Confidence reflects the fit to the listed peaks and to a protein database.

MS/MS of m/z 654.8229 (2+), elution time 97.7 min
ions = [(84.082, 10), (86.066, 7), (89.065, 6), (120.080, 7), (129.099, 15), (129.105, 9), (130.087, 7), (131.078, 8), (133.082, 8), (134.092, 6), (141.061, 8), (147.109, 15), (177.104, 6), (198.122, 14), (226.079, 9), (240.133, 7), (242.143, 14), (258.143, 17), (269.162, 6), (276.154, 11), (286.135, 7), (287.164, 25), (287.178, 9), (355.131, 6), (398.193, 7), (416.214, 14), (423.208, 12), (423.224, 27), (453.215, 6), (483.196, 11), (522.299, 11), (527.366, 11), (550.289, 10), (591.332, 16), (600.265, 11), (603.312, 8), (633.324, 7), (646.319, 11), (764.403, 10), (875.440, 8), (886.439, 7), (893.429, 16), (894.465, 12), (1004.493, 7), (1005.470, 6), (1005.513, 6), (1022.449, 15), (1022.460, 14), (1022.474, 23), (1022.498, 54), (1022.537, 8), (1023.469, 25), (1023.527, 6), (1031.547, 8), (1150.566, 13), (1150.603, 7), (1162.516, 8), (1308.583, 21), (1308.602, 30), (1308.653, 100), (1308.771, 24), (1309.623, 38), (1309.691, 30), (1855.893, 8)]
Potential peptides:
1. (cam)-TKEENQVFEK | 85%
Modified residues: carbamidomethylation on the N-terminus
Formula: C56H89N15O21
Error: -3.4 ppm
Bond coverage: 8 of 9
Protein: Phosphoenolpyruvate synthase (ppsA, Q9ZMV4)
Location: 346-355
Precursor neutral mass: 1307.631 Da
Residues the ladder does not order: N5-Q6
Fragment matches: imm(K-NH3) (84.082), imm(F) (120.080), y1-NH3 (130.087), y2-H2O (258.143), b2-H2O (269.162), y2 (276.154), b3 (416.214), y3 (423.224), y4 (522.299), y5-NH3 (633.324), parent-NH3^2 (646.319), y6 (764.403), y7-H2O (875.440), b7 (886.439), y7 (893.429), y8-NH3 (1005.470), y8 (1022.474), y8 M+1 (1023.469), y9 (1150.566), b9 (1162.516)

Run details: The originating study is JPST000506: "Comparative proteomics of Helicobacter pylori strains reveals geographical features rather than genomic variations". Experimental condition: organism: Helicobacter pylori. Digestion protease: trypsin.